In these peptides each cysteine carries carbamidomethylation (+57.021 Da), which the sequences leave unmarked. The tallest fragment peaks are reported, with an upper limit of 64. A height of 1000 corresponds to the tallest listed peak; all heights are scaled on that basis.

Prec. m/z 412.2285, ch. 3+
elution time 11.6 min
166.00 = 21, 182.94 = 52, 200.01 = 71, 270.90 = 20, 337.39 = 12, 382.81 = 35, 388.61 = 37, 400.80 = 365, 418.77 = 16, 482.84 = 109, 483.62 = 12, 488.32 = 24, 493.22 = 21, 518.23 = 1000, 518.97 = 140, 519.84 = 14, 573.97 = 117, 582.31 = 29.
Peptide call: AQAQYIATGRR
Est. probability: 99%
Also possible: -
Monoisotopic mass: 1233.6578 Da; Mass error: +4.7 ppm; Backbone bonds with an ion: 4 of 10; Organism: Trichococcus patagoniensis
Identified fragments:
  166.00 y(2)(2+)
  182.94 b(2)-NH3
  200.01 b(2)
  388.61 y(10)(3+)
  482.84 y(8)(2+)
  518.23 y(9)(2+)
  582.31 y(10)(2+)

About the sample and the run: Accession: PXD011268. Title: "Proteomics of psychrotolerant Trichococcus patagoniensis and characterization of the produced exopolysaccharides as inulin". Sampled organism(s): Trichococcus patagoniensis. The sample: strain: DSM 18806T; material: cells; treatment: growth at 0 °C; extract: French press lysate, in-gel tryptic digest; fraction: gel slice d. The protease used was trypsin. Acquired on LTQ Orbitrap with CID. The fragment scans are low resolution (about ±0.5 m/z).